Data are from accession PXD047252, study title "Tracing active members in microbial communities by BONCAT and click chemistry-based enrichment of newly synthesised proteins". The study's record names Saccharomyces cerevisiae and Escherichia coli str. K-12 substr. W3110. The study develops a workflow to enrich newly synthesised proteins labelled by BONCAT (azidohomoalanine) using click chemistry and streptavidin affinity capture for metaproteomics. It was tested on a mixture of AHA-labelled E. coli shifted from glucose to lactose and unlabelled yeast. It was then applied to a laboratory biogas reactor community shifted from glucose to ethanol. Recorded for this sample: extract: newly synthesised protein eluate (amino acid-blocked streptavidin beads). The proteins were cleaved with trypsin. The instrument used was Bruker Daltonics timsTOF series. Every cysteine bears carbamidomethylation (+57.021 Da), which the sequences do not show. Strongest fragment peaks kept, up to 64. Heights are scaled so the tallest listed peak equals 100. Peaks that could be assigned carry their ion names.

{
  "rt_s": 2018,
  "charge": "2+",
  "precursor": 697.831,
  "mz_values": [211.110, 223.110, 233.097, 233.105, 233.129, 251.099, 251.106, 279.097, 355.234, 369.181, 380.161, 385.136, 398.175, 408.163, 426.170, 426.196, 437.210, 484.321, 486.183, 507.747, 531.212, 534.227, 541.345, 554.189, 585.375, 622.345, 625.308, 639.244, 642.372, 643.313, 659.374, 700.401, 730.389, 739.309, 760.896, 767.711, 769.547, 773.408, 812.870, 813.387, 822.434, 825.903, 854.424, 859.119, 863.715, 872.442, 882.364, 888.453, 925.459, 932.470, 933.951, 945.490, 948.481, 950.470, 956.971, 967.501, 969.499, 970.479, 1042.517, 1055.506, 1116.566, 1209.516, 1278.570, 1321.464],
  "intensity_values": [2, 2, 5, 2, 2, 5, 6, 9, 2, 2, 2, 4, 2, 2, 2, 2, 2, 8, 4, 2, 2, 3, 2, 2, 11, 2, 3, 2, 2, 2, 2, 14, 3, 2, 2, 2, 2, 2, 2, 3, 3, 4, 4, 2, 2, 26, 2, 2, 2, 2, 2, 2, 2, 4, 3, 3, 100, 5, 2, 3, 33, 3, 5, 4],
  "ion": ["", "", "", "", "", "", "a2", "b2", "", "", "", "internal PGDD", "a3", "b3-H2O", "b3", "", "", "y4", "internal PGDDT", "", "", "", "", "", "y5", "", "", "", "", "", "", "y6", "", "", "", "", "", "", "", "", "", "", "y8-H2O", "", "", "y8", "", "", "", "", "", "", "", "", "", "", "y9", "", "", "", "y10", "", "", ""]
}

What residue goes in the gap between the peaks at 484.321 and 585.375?
A residue mass of 101.048, that of threonine (T), matches the observed gap of 101.054.

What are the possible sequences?
#1 YDFPGDDTPIVR | 0.99

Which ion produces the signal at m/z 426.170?
m/z: 426.170 | Ion: b3 | Description: the first 3 residues (YDF), charge 1+

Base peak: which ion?
Ion y9 is the peak at m/z 969.499: the last 9 residues (PGDDTPIVR), charge 1+.

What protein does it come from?
Elongation factor Tu (tufA, P0A6N3, Escherichia coli), residues 161 to 172.

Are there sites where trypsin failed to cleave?
Missed cleavages: none.